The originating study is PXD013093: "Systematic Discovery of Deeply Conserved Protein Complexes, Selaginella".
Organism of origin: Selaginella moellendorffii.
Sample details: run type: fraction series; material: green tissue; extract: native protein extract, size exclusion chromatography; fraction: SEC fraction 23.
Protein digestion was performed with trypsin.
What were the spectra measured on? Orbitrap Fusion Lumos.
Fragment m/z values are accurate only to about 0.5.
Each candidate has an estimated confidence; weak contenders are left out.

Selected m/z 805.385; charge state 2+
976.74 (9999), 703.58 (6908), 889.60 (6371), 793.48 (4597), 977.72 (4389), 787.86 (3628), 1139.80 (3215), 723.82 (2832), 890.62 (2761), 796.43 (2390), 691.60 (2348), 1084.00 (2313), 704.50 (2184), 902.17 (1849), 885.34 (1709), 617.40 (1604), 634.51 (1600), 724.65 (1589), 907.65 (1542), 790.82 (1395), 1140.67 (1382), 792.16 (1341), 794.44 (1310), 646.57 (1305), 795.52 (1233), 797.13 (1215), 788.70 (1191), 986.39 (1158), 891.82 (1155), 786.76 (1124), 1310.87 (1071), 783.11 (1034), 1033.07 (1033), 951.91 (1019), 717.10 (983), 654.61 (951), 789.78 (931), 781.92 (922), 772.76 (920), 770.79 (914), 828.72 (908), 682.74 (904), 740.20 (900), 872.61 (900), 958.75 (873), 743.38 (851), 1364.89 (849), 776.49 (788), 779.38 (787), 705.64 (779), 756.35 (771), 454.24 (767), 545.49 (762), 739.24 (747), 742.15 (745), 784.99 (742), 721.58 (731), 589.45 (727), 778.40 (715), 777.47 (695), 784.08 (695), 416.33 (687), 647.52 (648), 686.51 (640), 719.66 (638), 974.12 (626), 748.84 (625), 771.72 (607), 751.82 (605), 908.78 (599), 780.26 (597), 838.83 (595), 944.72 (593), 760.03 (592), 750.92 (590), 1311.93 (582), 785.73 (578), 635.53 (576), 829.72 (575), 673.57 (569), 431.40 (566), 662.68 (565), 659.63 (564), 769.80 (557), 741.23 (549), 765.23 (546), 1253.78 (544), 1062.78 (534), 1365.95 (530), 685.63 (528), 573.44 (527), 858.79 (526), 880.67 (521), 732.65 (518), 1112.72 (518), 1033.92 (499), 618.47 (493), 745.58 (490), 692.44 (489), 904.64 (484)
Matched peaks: y4 416.33 | y5 545.49 | b6-NH3 617.40 | b6-NH3 isotope 618.47 | b6 634.51 | b6 isotope 635.53 | y6 646.57 | y6 isotope 647.52 | y7-H2O 685.63 | y7-NH3 686.51 | y13 2+ 691.60 | y7 703.58 | b7 721.58 | p-H2O 2+ 796.43 | y8-NH3 872.61 | y8 889.60 | y8 isotope 890.62 | b8 907.65 | b8 isotope 908.78 | y9-H2O 958.75 | y9 976.74 | y9 isotope 977.72 | y10 1139.80 | y10 isotope 1140.67 | y11 1253.78 | y12 1310.87 | y12 isotope 1311.93 | b13 1364.89 | b13 isotope 1365.95
Ranked matches: {"LDAGNYSWGTEAVAR": 0.99}
Elemental formula: C70H104N20O24 | Theoretical neutral mass: 1608.7532 Da | Intensity explained: 45% | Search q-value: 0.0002 | Protein: 40S ribosomal protein S8 (SELMODRAFT_101634, D8QYB4) | Location: 59-73 | Observed mass: 1608.755 Da